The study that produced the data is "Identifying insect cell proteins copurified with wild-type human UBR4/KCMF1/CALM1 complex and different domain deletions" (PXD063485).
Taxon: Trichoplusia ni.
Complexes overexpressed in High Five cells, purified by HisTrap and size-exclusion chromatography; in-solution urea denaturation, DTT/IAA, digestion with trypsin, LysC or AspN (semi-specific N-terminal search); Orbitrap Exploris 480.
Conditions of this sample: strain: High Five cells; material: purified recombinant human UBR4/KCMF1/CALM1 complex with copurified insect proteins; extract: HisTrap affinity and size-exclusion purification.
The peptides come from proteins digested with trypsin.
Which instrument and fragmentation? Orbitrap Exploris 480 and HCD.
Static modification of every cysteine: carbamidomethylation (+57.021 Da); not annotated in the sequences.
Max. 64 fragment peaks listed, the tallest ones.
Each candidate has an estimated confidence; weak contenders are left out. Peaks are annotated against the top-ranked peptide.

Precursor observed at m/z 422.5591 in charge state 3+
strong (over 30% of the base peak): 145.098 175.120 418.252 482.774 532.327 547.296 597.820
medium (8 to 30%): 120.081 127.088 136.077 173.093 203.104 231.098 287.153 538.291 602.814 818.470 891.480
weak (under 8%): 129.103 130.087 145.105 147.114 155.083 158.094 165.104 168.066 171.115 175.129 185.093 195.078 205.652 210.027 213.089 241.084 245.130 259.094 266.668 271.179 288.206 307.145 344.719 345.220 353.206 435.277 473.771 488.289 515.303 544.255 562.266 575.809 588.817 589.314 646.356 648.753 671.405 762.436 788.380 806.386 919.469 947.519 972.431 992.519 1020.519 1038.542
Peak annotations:
m/z 175.120: y1+ +R
m/z 288.206: y2+ +I
m/z 435.277: y3+ +F
m/z 532.327: y4+ +P
m/z 266.668: y4++
m/z 344.719: y5++ +R
m/z 418.252: y6++ +F
m/z 482.774: y7++ +E
m/z 547.296: y8++ +E
m/z 597.820: y9++ +T
m/z 173.093: b2+ +AT
m/z 158.094: y1-NH3+
m/z 271.179: y2-NH3+
m/z 515.303: y4-NH3+
m/z 671.405: y5-NH3+
m/z 818.470: y6-NH3+
m/z 947.519: y7-NH3+
m/z 473.771: y7-H2O++
m/z 538.291: y8-H2O++
m/z 588.817: y9-H2O++
m/z 589.314: y9-NH3++
m/z 155.083: b2-H2O+
m/z 145.098: a2+
m/z 203.104: int TE-CO
m/z 213.089: int TE-H2O
m/z 231.098: int TE
m/z 241.084: int EE-H2O
m/z 245.130: int PF
m/z 259.094: int EE
m/z 562.266: int EEFR
m/z 120.081: imm(F)
Peptide call: ATEEFRPFIR (99%)
Modifications: none | Formula: C58H88N16O16 | Precursor mass error: -0.7 ppm | Explained intensity: 78% | Backbone bonds with an ion: 9 of 9 | Taxon: Trichoplusia ni | Observed mass: 1264.655 Da | Order not fixed by the main ion series: none